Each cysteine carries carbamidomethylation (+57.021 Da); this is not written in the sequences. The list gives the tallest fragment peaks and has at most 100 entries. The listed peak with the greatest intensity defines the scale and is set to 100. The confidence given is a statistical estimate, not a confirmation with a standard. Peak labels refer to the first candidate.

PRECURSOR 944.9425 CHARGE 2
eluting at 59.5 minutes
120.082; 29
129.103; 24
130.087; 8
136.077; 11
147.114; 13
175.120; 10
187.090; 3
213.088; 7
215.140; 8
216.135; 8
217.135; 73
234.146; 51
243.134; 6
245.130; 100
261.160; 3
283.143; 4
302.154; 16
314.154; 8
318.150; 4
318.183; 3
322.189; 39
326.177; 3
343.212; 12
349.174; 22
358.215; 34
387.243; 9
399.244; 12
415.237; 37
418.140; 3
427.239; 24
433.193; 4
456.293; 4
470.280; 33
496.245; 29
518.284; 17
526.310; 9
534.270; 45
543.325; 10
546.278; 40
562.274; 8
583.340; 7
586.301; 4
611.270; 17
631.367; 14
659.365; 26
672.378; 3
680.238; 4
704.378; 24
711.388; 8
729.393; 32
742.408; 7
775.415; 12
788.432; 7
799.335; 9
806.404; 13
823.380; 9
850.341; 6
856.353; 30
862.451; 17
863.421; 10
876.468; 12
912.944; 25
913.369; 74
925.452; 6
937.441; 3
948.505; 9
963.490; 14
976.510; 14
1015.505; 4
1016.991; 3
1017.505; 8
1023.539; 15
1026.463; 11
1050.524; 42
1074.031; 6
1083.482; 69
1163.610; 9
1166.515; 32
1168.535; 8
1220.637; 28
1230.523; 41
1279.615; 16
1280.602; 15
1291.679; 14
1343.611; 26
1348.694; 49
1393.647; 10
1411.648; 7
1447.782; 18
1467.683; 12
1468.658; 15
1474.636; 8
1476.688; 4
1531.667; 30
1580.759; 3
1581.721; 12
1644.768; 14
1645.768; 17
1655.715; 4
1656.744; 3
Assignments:
m/z 120.082: imm(F)
m/z 129.103: y1-H2O
m/z 130.087: y1-NH3
m/z 147.114: y1
m/z 216.135: y2-H2O
m/z 217.135: a2
m/z 234.146: y2
m/z 245.130: b2
m/z 261.160: internal FL
m/z 302.154: internal LGM
m/z 318.150: internal IM[Oxidation]G
m/z 318.183: internal FLG
m/z 349.174: y3
m/z 358.215: b3
m/z 387.243: a4
m/z 415.237: b4
m/z 496.245: y4
m/z 518.284: a5
m/z 546.278: b5
m/z 611.270: y5
m/z 631.367: a6
m/z 659.365: b6
m/z 799.335: y7
m/z 806.404: b7
m/z 856.353: y8
m/z 863.421: b8
m/z 912.944: parent-CH4SO²⁺
m/z 913.369: y9
m/z 948.505: a9
m/z 976.510: b9
m/z 1015.505: b10-H2O
m/z 1026.463: y10
m/z 1083.482: y11
m/z 1166.515: y12-CH4SO
m/z 1230.523: y12
m/z 1279.615: y13-CH4SO
m/z 1343.611: y13
m/z 1393.647: b14
m/z 1474.636: y14
m/z 1531.667: y15
m/z 1580.759: y16-CH4SO
m/z 1644.768: y16
m/z 1645.768: y16 13C
Proposed sequence: PFLGMIM[Oxidation]GLGGGMDFDSK
Estimated probability: 0.99
Modified residues: oxidation on M7
Theoretical neutral mass: 1887.8569 Da
Error: +7.2 ppm
Bonds covered: 15 of 17
Precursor neutral mass: 1887.870 Da
Order not shown by the fragments: P1-F2, G12-M13

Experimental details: This sample is of Homo sapiens origin. Fragmentation was carried out by HCD.